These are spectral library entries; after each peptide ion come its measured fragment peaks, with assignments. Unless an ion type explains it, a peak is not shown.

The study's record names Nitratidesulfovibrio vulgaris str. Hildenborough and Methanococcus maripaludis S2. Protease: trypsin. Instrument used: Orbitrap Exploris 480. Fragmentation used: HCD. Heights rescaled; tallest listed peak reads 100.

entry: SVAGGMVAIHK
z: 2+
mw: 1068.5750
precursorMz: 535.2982
MZ: [101.071,104.053,110.072,129.066,129.103,130.087,143.119,147.113,157.134,159.113,171.113,185.129,186.088,187.108,240.135,251.152,258.145,266.162,284.173,315.167,317.129,322.191,354.179,378.219,397.259,406.727,421.256,442.247,468.295,485.216,491.782,526.287,567.364,698.404,755.422,812.448,883.485]
rel: [1,2,5,2,10,3,1,6,3,100,2,2,1,47,1,2,6,6,21,1,2,1,2,4,7,9,1,20,12,1,2,1,11,5,13,35,87]
ann: ["internal AG-CO","immonium M","immonium H","internal AG","y1-H2O+","y1-NH3+","internal VA-CO","y1+","internal AI-CO","a2+","internal VA","internal AI","internal AGG","b2+","b3-H2O+","internal IH","b3+","y2-H2O+","y2+","b4+","internal AGGM","internal AIH","b5-H2O+","y7++","y3+","y8++","internal VAIH","y9++","y4+","b6-H2O+","y10++","prec-H2O++","y5+","y6+","y7+","y8+","y9+"]
Probability: 99%

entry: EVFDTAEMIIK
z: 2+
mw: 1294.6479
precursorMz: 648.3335
MZ: [102.055,104.053,120.081,129.102,130.086,147.113,201.124,211.109,217.138,229.119,235.109,242.187,245.133,260.197,261.092,263.103,302.135,332.128,346.141,358.175,364.151,373.281,374.176,376.185,417.162,433.178,435.191,445.214,451.738,473.202,504.323,525.271,574.256,704.402,787.438,805.450,902.466,920.478,1049.542,1067.548]
rel: [5,4,73,13,6,14,100,11,2,30,9,2,3,13,1,22,2,3,5,3,6,9,4,2,7,5,2,6,3,3,13,9,6,33,3,50,11,51,4,67]
ann: ["a1+","immonium M","immonium F","y1-H2O+","y1-NH3+","y1+","a2+","b2-H2O+","internal MI-CO","b2+","internal FD-CO","y2-H2O+","internal MI","y2+","internal EM","internal FD","internal TAE","internal AEM","internal FDT-H2O","b3-H2O+","internal FDT","y3+","internal EMI","b3+","internal DTAE","internal TAEM","internal FDTA","internal AEMI","y8-H2O++","b4-H2O+","y4+","y9-H2O++","b5-H2O+","y6+","y7-H2O+","y7+","y8-H2O+","y8+","y9-H2O+","y9+"]
Probability: 99%

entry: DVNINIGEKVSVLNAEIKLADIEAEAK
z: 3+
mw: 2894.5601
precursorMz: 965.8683
MZ: [102.056,129.103,147.113,187.108,200.140,215.103,218.151,228.135,329.146,414.238,418.233,442.228,544.306,547.273,556.275,600.848,652.335,660.356,669.358,700.884,757.908,775.384,783.927,846.423,894.501,907.503,957.034,959.510,960.192,1021.086,1025.599,1054.585,1082.597,1085.599,1087.592,1105.611,1114.120,1118.627,1169.606,1170.656,1200.693,1219.182,1227.681,1284.240,1329.719,1339.727,1341.243,1514.822]
rel: [9,73,25,30,26,21,41,21,91,23,21,32,16,13,27,13,10,22,34,9,10,21,11,44,31,19,23,60,34,18,13,9,13,9,44,10,100,14,16,37,18,14,67,13,14,14,10,9]
ann: ["immonium E","y1-H2O+","y1+","a2+","y2-H2O+","b2+","y2+","internal NI","b3+","a4+","y4+","b4+","y10++","y5+","b5+","y11++","b6-NH3+","y6+","b6+","y13++","y14++","y7+","b15++","y8+","y25+++","y17++","y18++","y9+","prec-NH3+++","y19++","b19++","a10+","b10+","y20++","y10+","y21-NH3++","y21++","b21++","b11+","y22++","y11+","y23-NH3++","y23++","y24++","y12+","b25++","y25++","y14+"]
Probability: 99%

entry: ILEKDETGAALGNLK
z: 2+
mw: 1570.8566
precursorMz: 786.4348
MZ: [129.102,130.087,147.113,199.181,227.176,240.135,243.135,244.131,258.145,260.197,285.158,355.163,356.220,357.218,371.231,373.174,374.240,414.237,431.262,484.317,486.258,502.216,514.770,544.348,581.330,599.341,599.825,608.831,615.388,664.347,664.849,673.351,686.425,720.890,721.391,728.384,729.895,730.396,743.443,777.432,777.930,811.428,829.431,844.493,886.462,955.524,957.490,973.533,1010.522,1028.528,1070.547,1088.561,1141.610,1181.612,1198.638,1199.625,1216.656,1312.677,1327.683,1345.693,1425.765]
rel: [97,10,27,61,51,51,6,4,13,17,5,6,17,8,5,11,11,8,43,6,5,3,6,25,6,23,7,54,25,25,25,59,10,3,5,15,38,40,46,21,28,5,9,44,4,7,12,40,3,19,8,100,9,8,8,11,36,10,8,46,5]
ann: ["y1-H2O+","y1-NH3+","y1+","a2+","b2+","internal EK-H2O","internal LE","internal KD","internal EK","y2+","internal LGN","internal EKD-H2O","b3+","y3-NH3+","internal LEK","internal EKD","y3+","y4-NH3+","y4+","b4+","internal LEKD","internal EKDE","b10++","y5+","b5-H2O+","b5+","b12++","y12++","y6+","y13-H2O++","y13-H2O++ isotope","y13++","y7+","y14-H2O++","y14-H2O++ isotope","b6+","y14++","y14++ isotope","y8+","prec-H2O++","prec-NH3++","b7-H2O+","b7+","y9+","b8+","y10-H2O+","b9+","y10+","b10-H2O+","b10+","y11-H2O+","y11+","b11+","b12-NH3+","b12+","y12-NH3+","y12+","b13+","y13-H2O+","y13+","b14+"]
Probability: 99%